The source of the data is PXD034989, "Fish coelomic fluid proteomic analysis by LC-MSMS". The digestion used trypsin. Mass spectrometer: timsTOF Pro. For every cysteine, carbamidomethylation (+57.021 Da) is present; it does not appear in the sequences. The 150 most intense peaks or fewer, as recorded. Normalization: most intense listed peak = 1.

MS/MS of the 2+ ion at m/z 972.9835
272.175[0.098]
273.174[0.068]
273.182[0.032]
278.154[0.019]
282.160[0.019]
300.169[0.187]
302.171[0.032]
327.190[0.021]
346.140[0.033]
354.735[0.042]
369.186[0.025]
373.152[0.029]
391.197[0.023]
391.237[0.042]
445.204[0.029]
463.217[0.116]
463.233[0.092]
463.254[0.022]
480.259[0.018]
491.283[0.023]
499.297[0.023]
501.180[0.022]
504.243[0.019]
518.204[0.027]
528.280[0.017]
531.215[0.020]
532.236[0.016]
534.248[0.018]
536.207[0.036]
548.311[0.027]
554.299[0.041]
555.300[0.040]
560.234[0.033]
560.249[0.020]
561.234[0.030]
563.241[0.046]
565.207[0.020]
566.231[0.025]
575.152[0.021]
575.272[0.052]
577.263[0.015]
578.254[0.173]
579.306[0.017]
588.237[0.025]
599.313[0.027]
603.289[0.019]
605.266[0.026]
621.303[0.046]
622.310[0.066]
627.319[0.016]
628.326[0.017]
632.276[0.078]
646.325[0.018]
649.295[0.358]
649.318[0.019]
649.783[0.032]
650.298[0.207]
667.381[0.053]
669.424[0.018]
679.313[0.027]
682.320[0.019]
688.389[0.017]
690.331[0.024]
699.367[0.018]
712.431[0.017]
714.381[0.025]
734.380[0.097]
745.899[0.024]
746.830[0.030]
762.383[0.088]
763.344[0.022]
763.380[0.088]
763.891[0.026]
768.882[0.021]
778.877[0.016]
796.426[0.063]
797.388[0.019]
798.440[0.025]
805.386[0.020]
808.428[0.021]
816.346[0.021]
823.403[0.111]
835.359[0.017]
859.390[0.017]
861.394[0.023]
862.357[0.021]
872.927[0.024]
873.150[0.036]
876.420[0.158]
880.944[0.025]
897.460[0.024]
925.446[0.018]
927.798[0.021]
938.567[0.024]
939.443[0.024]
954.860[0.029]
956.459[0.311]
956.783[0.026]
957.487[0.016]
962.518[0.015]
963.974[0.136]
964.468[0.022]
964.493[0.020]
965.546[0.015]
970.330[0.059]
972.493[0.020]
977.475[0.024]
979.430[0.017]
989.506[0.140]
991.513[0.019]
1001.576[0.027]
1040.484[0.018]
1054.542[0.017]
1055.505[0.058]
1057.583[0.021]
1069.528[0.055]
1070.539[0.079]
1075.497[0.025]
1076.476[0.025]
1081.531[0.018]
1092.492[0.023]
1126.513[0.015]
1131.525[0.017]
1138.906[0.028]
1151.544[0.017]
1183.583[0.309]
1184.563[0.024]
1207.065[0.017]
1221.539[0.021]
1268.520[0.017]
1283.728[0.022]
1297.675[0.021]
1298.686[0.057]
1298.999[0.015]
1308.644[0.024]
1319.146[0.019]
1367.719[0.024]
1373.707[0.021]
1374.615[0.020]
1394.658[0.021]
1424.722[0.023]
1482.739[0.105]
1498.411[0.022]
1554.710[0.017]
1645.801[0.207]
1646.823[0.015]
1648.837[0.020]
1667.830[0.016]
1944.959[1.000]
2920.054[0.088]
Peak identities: y2 278.154, y3 391.237, y4 554.299, y5 667.381, y6 796.426, y7 956.459, y8 1069.528, y9 1183.583, y11 1367.719, y12 1482.739, y13 1645.801, y13 2+ 823.403, b2 300.169, b3 463.233, b4 578.254, b5 649.295, b6 762.383, b7 876.420, b8 989.506, b12 1554.710, b13 1667.830, y7-NH3 939.443, b2-H2O 282.160, b4-H2O 560.249, b7-NH3 859.390, b9-H2O 1131.525, b11-NH3 1374.615, a2 272.175, a5 621.303, prec-H2O 2+ 963.974, prec 1944.959, internal LYDA 463.217, internal CELY 566.231, b5 iso1 650.298, prec-H2O 2+ iso1 964.468
Ranked matches:
1) WLYDAINICELYLMK	99%
Mods: only the fixed ones | Theoretical neutral mass: 1943.9525 Da | Cleavages seen: 12 of 14 | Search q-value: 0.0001 | Order taken from the database: W1-L2, M14-K15